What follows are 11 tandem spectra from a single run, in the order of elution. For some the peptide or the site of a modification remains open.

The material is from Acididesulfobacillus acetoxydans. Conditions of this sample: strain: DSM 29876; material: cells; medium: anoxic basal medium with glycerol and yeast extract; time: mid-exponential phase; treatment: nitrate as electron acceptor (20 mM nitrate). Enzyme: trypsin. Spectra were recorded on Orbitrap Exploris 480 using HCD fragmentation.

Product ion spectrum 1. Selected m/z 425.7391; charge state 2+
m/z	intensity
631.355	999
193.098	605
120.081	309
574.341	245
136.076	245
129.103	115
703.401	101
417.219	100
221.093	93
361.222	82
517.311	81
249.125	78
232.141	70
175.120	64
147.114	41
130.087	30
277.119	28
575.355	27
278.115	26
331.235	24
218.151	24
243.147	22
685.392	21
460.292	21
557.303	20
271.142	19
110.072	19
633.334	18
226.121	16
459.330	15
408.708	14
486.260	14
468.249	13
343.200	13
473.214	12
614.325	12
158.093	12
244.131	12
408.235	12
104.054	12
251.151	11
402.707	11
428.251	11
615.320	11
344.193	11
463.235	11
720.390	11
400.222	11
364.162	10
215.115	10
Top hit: FEDKLAK (very likely)
Explained intensity: 22%
Species: Acididesulfobacillus acetoxydans
Order taken from the database: none
Fragment ions: immonium F at 120.081 | y1-H2O at 129.103 | y1-NH3 at 130.087 | y1 at 147.114 | y2 at 218.151 | a2 at 249.125 | b2 at 277.119 | y3 at 331.235 | y6-H2O^2+ at 343.200 | internal DKLA at 428.251 | y4 at 459.330 | internal EDKL at 486.260 | b5-H2O at 615.320 | y6-H2O at 685.392 | y6 at 703.401

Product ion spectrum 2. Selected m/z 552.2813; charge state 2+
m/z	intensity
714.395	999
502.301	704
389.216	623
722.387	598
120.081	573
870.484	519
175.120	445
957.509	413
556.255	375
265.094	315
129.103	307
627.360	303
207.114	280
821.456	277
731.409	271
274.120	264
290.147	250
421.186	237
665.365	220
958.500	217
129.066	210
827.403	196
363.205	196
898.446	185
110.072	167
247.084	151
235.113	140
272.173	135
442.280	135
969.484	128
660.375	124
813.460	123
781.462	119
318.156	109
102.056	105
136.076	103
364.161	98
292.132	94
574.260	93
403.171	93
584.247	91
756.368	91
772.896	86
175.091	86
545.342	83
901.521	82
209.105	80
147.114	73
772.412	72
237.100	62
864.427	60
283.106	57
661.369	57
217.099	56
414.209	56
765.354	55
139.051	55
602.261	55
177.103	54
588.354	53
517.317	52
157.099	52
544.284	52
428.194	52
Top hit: EH(ox)VGYIVDR (likely)
Fragment ions: a1 at 102.056 | immonium H at 110.072 | immonium Y at 136.076 | y1 at 175.120 | b2-H2O at 265.094 | b2 at 283.106 | y2 at 290.147 | b3-H2O at 364.161 | y3 at 389.216 | b4-H2O at 421.186 | y4 at 502.301 | b5-H2O at 584.247 | b5 at 602.261 | y5 at 665.365 | y6 at 722.387 | y7 at 821.456

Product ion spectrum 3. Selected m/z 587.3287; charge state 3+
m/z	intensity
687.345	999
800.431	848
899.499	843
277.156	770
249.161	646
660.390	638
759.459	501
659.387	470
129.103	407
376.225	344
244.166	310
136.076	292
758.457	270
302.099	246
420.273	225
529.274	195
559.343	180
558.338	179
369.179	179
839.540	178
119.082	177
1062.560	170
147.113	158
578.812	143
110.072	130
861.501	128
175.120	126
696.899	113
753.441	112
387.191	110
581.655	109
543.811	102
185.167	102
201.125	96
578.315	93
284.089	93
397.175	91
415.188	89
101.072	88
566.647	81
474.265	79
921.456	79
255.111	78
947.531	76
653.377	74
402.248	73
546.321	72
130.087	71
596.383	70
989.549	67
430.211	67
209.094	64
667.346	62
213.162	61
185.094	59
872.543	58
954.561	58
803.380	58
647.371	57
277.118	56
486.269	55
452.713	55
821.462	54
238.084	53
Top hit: TH(ox)LSLTHDPTLKGVPK (toss-up)
Fragment ions: immonium H at 110.072 | y1-H2O at 129.103 | y1-NH3 at 130.087 | y1 at 147.113 | y2 at 244.166 | b2 at 255.111 | y8^2+ at 420.273 | y10^2+ at 546.321 | parent-NH3^3+ at 581.655 | y12^2+ at 653.377 | y13^2+ at 696.899 | y14^2+ at 753.441 | y15-NH3^2+ at 821.462 | y8 at 839.540 | b8 at 921.456 | y9 at 954.561

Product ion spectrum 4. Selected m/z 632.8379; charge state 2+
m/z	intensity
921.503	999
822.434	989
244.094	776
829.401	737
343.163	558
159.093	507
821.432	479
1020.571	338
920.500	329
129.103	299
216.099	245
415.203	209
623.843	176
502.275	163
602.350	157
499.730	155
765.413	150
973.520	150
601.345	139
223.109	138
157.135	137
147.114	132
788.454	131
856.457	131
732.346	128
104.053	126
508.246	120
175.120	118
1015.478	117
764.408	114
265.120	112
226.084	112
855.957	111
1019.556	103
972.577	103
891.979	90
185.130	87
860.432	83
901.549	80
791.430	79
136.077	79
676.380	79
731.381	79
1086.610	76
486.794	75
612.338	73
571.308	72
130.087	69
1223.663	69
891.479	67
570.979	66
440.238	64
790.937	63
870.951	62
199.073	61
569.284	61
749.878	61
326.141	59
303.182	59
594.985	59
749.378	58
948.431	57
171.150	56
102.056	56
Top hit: NEVVGYVAQAGR via the M+2 peak (near certain)
Explained intensity: 49%
Species: Acididesulfobacillus acetoxydans
Order taken from the database: N1-E2, A8-Q9, A10-G11
Fragment ions: immonium E at 102.056 | immonium Y at 136.077 | y1 at 175.120 | a2 at 216.099 | b2-H2O at 226.084 | b2 at 244.094 | y3 at 303.182 | b3-NH3 at 326.141 | b3 at 343.163 | y5 at 502.275 | y6 at 601.345 | y6 isotope at 602.350 | y7 at 764.408 | y7 isotope at 765.413 | y8 at 821.432 | y8 isotope at 822.434 | y9 at 920.500 | y9 isotope at 921.503

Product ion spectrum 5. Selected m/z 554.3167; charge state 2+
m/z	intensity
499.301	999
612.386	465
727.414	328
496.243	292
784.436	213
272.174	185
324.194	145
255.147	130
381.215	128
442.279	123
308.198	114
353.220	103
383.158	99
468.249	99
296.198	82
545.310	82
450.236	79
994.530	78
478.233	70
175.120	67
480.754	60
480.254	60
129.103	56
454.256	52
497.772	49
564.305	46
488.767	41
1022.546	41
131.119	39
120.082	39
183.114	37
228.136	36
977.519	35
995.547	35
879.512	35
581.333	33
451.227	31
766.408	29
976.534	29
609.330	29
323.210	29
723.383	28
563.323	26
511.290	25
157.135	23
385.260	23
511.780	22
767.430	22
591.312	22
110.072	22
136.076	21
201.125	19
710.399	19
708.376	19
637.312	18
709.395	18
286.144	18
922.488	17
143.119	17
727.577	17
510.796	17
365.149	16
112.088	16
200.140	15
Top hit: LN(-nh3)LGDIGGIPR (likely)
Fragment ions: immonium R-NH3 at 112.088 | y1 at 175.120 | a2 at 183.114 | internal IGG at 228.136 | y2-NH3 at 255.147 | y2 at 272.174 | internal LGD at 286.144 | a3 at 296.198 | b3 at 324.194 | a4 at 353.220 | b4 at 381.215 | internal N(-nh3)LGD at 383.158 | y3 at 385.260 | y4 at 442.279 | a5 at 468.249 | b5-H2O at 478.233 | y10-H2O^2+ at 488.767 | b5 at 496.243 | y10^2+ at 497.772 | y5 at 499.301 | parent-H2O^2+ at 545.310 | a6 at 581.333 | b6-H2O at 591.312 | b6 at 609.330 | y6 at 612.386 | y7 at 727.414 | y8 at 784.436 | y9-H2O at 879.512 | y10-H2O at 976.534 | y10-NH3 at 977.519 | y10 at 994.530

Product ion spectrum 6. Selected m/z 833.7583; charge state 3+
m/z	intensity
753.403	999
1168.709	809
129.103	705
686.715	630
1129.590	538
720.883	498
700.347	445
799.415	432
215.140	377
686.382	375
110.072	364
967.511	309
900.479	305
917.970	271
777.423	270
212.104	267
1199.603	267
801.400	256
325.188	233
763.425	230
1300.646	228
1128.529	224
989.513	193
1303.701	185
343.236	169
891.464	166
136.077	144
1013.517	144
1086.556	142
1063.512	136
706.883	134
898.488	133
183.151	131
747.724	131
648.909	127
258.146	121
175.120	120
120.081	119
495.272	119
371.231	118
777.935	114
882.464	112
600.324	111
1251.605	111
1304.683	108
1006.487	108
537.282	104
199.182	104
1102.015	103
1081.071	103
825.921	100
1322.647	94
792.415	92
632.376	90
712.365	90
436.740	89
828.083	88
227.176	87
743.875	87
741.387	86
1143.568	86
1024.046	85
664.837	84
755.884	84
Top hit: KGIKFQN(deam)GDPLTADDVVYTFNR (likely); KGIKFQ(deam)NGDPLTADDVVYTFNR (long shot)
Same sequence; the site is what is uncertain.
Species: Acididesulfobacillus acetoxydans
Fragment ions, taking the likeliest candidate: immonium F at 120.081 | immonium Y at 136.077 | y1 at 175.120 | y4 at 537.282 | b11^2+ at 600.324 | b13^2+ at 686.382 | y5 at 700.347 | b14^2+ at 743.875 | y13^2+ at 755.884 | y6 at 799.415 | b15^2+ at 801.400 | parent-NH3^3+ at 828.083 | b17-H2O^2+ at 891.464 | y7 at 898.488 | b17^2+ at 900.479 | b9 at 989.513 | y8 at 1013.517 | b10 at 1086.556 | y9 at 1128.529 | y11 at 1300.646

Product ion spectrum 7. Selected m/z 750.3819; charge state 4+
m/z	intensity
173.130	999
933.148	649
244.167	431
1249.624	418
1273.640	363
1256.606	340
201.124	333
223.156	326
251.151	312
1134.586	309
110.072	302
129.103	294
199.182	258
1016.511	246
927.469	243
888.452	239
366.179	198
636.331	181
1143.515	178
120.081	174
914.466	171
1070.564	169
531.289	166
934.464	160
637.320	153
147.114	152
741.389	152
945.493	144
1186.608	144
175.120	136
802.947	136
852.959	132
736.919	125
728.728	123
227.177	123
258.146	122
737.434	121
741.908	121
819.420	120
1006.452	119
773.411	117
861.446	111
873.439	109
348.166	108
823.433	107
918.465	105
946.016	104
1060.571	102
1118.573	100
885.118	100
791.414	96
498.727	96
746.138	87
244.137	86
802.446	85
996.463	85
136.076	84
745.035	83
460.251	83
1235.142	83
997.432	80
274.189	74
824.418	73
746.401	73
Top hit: SLGSANPHN(deam)MVNATMAGLTSLKRAEEVAK (toss-up); SLGSANPHNMVN(deam)ATMAGLTSLKRAEEVAK (long shot); SLGSAN(deam)PHNMVNATMAGLTSLKRAEEVAK (long shot)
Same sequence; the site is what is uncertain.
Species: Acididesulfobacillus acetoxydans
Fragment ions, taking the likeliest candidate: immonium H at 110.072 | y1-H2O at 129.103 | y1 at 147.114 | a2 at 173.130 | b2 at 201.124 | b3 at 258.146 | y14^2+ at 736.919 | parent-NH3^4+ at 746.138 | y22^3+ at 791.414 | y7 at 802.446 | y16^2+ at 852.959 | y26^3+ at 914.466 | y20^2+ at 1060.571 | y22^2+ at 1186.608 | y23^2+ at 1235.142

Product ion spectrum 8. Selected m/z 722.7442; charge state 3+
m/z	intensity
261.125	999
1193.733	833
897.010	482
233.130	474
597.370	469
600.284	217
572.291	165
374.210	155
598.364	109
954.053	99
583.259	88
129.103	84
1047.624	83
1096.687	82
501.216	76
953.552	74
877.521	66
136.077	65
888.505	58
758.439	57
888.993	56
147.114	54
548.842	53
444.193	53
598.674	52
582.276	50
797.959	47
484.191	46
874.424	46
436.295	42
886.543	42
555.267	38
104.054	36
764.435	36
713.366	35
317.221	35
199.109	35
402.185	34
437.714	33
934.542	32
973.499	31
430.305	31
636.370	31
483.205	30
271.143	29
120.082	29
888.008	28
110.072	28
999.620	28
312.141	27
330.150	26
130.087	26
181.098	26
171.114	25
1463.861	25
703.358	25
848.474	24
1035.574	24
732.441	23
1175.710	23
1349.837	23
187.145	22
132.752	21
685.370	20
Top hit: PYIPTMNGVPPLKAQEIGLK (near certain)
Explained intensity: 82%
Species: Acididesulfobacillus acetoxydans
Order taken from the database: P1-Y2, A14-E16, G18-L19
Fragment ions: immonium M at 104.054 | y1-H2O at 129.103 | y1-NH3 at 130.087 | immonium Y at 136.077 | y1 at 147.114 | internal IG at 171.114 | internal PT-H2O at 181.098 | internal PT at 199.109 | a2 at 233.130 | b2 at 261.125 | internal NGV at 271.143 | internal PTM-H2O at 312.141 | y3 at 317.221 | internal PTM at 330.150 | b3 at 374.210 | internal MNGV at 402.185 | y4 at 430.305 | internal PPLK at 436.295 | internal PTMN at 444.193 | internal PTMNG at 501.216 | y10^2+ at 548.842 | y11^2+ at 597.370 | internal PTMNGV at 600.284 | b6 at 703.358 | y14^2+ at 732.441 | y7 at 758.439 | y15^2+ at 797.959 | y16^2+ at 848.474 | b8 at 874.424 | y8 at 886.543 | y17-H2O^2+ at 888.008 | y17-NH3^2+ at 888.505 | y17^2+ at 897.010 | y18^2+ at 953.552 | y18^2+ isotope at 954.053 | b9 at 973.499 | y9 at 999.620 | y10 at 1096.687 | y11-H2O at 1175.710 | y11 at 1193.733 | y13 at 1349.837 | y14 at 1463.861

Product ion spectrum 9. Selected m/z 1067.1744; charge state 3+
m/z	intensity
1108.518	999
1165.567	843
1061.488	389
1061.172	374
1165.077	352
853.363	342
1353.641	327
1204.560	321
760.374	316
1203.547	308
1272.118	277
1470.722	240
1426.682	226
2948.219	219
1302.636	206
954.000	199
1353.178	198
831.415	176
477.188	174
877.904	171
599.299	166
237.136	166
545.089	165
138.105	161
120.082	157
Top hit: QMSFYNVIPNIHHDEAVGWEAPDEIMR via the M+1 peak (toss-up); QMSFYN(deam)VIPNIHHDEAVGWEAPDEIMR (long shot)
The 1 Da shift has two readings: isotope or deamidation.
Species: Acididesulfobacillus acetoxydans
Fragment ions, taking the likeliest candidate: immonium F at 120.082 | b4-NH3 at 477.188 | y6 at 760.374 | y7 at 831.415 | b7-NH3 at 853.363 | y15^2+ at 877.904 | parent-NH3^3+ at 1061.172 | y19^2+ at 1108.518 | y20^2+ at 1165.077 | y10 at 1203.547 | y10 isotope at 1204.560 | y11 at 1302.636 | y23^2+ at 1353.178 | y24^2+ at 1426.682

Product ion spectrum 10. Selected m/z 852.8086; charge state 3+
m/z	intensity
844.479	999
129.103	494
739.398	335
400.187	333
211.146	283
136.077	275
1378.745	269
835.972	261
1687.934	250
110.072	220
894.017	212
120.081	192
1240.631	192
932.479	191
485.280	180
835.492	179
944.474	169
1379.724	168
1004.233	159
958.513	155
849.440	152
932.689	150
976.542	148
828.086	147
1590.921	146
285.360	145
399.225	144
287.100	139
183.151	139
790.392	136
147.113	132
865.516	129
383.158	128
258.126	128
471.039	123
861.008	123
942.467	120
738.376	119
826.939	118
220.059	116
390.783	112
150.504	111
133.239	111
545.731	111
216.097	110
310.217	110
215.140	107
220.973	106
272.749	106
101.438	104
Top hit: IGNDIWAVPIVN(deam)GNNLSLLYNKK (likely); IGNDIWAVPIVNGN(deam)NLSLLYNKK (long shot); IGNDIWAVPIVNGNN(deam)LSLLYNKK (long shot)
Same sequence; the site is what is uncertain.
Species: Acididesulfobacillus acetoxydans
Fragment ions, taking the likeliest candidate: y1-H2O at 129.103 | immonium Y at 136.077 | y1 at 147.113 | internal GND at 287.100 | b4-NH3 at 383.158 | b4 at 400.187 | y13^2+ at 739.398 | y15-NH3^2+ at 835.972 | y15^2+ at 844.479 | y7 at 865.516 | y16^2+ at 894.017 | y12 at 1378.745 | y14 at 1590.921 | y15 at 1687.934

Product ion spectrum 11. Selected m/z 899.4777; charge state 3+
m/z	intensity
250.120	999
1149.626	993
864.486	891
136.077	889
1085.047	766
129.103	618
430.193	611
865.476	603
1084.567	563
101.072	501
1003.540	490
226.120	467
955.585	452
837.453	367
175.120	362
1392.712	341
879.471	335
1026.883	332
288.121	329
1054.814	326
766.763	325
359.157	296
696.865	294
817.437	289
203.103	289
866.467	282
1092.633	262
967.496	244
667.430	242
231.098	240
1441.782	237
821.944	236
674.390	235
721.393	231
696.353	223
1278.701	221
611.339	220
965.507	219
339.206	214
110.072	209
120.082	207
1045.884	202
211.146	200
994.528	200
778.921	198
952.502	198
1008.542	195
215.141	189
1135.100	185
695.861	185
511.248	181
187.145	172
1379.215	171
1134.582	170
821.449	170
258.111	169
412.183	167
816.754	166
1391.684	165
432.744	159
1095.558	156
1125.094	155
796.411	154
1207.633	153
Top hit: AALAALRPENAQGEYYLPGVFAAFR via the M+1 peak (toss-up)
Fragment ions: immonium Q at 101.072 | immonium F at 120.082 | immonium Y at 136.077 | y1 at 175.120 | y8^2+ at 432.744 | y5 at 611.339 | b7 at 667.430 | b14^2+ at 696.865 | y8 at 864.486 | b14 at 1392.712